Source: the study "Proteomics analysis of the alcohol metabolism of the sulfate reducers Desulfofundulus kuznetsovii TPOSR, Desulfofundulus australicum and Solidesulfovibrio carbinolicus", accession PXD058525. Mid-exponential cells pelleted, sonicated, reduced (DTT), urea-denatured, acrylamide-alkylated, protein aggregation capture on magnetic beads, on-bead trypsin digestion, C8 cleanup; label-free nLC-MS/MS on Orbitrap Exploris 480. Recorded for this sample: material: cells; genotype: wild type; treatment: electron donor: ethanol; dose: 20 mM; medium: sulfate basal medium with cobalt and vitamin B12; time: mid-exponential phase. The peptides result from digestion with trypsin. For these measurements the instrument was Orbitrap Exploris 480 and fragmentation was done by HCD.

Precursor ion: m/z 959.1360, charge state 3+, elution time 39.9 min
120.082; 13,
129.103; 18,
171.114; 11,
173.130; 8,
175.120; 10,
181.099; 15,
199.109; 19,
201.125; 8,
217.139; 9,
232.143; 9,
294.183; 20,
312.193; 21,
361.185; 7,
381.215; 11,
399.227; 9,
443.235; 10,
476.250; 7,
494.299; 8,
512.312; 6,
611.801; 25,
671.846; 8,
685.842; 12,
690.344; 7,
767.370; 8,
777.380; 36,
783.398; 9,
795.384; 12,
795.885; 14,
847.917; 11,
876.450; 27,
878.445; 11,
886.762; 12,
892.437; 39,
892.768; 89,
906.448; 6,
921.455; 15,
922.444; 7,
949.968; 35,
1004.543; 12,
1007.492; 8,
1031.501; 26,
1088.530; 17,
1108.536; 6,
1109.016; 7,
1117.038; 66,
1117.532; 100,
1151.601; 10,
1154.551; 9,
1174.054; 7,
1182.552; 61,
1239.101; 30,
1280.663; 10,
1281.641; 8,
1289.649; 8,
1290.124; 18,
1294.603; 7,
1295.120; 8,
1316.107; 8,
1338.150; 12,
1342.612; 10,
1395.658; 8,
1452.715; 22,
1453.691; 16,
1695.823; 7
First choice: LSPTLMGNYGFEIGDEFKVSSLEEGR
Confidence in the match: 99%
Modifications: none
Error: +4.0 ppm
Bonds covered: 20 of 25
Measured neutral mass: 2874.386 Da
Matched peaks: 120.08 = imm F, 171.11 = IG internal, 173.13 = a2, 175.12 = y1, 181.10 = y3(2+), 199.11 = PT internal, 201.13 = b2, 232.14 = y2, 294.18 = PTL-H2O internal, 312.19 = PTL internal, 361.19 = y3, 381.22 = b4-H2O, 399.23 = b4, 443.24 = PTLM internal, 494.30 = b5-H2O, 512.31 = b5, 690.34 = y6, 777.38 = y7, 783.40 = y14(2+), 847.92 = y15(2+), 876.45 = y8, 892.44 = y24(3+), 892.77 = y24(3+) M+1, 921.46 = y16(2+), 949.97 = y17(2+), 1004.54 = y9, 1031.50 = y18(2+), 1088.53 = y19(2+), 1117.04 = y20(2+), 1117.53 = y20(2+) M+1, 1151.60 = y10, 1174.05 = y21-NH3(2+), 1182.55 = y21(2+), 1239.10 = y22(2+), 1280.66 = y11, 1338.15 = y24(2+), 1452.72 = y13
Further peaks fit a co-eluting peptide: MIIGRDHAGVGDFYGMFEAQEIFDR, charge 3, m/z 958.79; its peaks: 878.45 = y7, 1007.49 = y8, 1154.55 = y9, 1342.61 = y11